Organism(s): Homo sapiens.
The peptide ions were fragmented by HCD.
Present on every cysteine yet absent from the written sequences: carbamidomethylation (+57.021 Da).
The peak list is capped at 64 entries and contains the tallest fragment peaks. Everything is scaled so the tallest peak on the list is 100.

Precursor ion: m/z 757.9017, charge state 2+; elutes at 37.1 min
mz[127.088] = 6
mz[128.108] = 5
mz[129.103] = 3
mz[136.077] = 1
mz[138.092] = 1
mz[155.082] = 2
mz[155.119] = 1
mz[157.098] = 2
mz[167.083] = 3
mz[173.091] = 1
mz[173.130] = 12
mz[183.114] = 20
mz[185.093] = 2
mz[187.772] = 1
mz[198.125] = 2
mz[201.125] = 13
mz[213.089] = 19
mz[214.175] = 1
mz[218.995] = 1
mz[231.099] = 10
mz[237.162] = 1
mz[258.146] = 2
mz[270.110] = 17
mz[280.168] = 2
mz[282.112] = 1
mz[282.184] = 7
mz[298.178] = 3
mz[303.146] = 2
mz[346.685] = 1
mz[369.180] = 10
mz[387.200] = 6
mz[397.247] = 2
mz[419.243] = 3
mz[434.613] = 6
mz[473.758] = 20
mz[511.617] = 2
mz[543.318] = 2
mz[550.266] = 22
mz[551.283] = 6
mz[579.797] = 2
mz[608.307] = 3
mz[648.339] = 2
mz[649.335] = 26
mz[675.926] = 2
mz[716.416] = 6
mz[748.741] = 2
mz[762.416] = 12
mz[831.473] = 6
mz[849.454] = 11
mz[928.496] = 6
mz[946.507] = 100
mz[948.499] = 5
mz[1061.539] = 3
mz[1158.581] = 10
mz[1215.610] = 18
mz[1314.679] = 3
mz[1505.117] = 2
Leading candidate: VTVGPDPSLVYRPD (near certain, 99%)
Mods: none
Formula: C68H107N17O22
Theoretical neutral mass: 1513.7777 Da
Precursor mass error: +7.4 ppm
From protein: Inositol oxygenase (MIOX, Q9UGB7)
Residues: 3-16
Measured neutral mass: 1513.789 Da
Order taken from the database: V1-T2, P13-D14
Peak assignments: y8 = 946.51; y5 = 649.34; y4 = 550.27; b2-H2O = 183.11; y8++ = 473.76; y2-H2O = 213.09; y11 = 1215.61; internal GPD = 270.11; b2 = 201.13; y6 = 762.42; a2 = 173.13; y7 = 849.45; internal VGPD = 369.18; y2 = 231.10; y10 = 1158.58; b3-H2O = 282.18; internal PSLVYR = 716.42; y8-H2O = 928.50; y3 = 387.20; internal GP-CO = 127.09; b6-H2O = 551.28; internal PSL = 298.18; internal VYR = 419.24; y11++ = 608.31; internal PS-H2O = 167.08; y12 = 1314.68; internal VG-CO = 129.10; y9 = 1061.54; internal PS = 185.09; internal PSL-H2O = 280.17; internal TVG = 258.15; internal GP = 155.08; internal PSLV = 397.25; internal VG = 157.10; y10++ = 579.80; b7-H2O = 648.34; imm(Y) = 136.08